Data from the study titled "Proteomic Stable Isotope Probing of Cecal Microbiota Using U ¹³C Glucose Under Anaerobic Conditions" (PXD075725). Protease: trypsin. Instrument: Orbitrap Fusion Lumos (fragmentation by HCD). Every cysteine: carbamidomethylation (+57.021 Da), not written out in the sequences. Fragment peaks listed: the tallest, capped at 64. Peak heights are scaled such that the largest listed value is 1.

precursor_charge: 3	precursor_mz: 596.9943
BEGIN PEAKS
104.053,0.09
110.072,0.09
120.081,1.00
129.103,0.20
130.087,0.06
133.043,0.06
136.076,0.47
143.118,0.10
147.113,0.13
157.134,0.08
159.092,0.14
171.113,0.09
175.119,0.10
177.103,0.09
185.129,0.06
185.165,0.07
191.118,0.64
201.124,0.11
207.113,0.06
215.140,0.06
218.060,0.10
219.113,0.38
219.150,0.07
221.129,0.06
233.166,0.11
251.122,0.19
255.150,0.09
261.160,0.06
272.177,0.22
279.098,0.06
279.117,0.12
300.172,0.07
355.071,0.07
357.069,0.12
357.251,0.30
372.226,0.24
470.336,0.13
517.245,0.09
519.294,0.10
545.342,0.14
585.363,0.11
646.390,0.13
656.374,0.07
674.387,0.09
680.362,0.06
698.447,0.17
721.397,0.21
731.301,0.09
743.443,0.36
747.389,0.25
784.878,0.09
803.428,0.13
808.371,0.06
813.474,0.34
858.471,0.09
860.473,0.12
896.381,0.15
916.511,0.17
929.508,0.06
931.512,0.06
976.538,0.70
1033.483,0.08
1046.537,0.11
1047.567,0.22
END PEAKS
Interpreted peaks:
mz,ion
175.119,y1
545.342,y5
646.390,y6
743.443,y7
372.226,y7++
858.471,y8
929.508,y9
519.294,b4
747.389,b6
860.473,b7
931.512,b8
1046.537,b9
104.053,imm. M
136.076,imm. Y
Top hit: KINYPMLADPTGLLSR
Estimated probability: 0.99
Close rivals: none
Modified residues: none
Formula: C80H133N21O23S
Mass error: +0.4 ppm
Bond coverage: 8 of 15
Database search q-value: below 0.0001
Precursor neutral mass: 1787.961 Da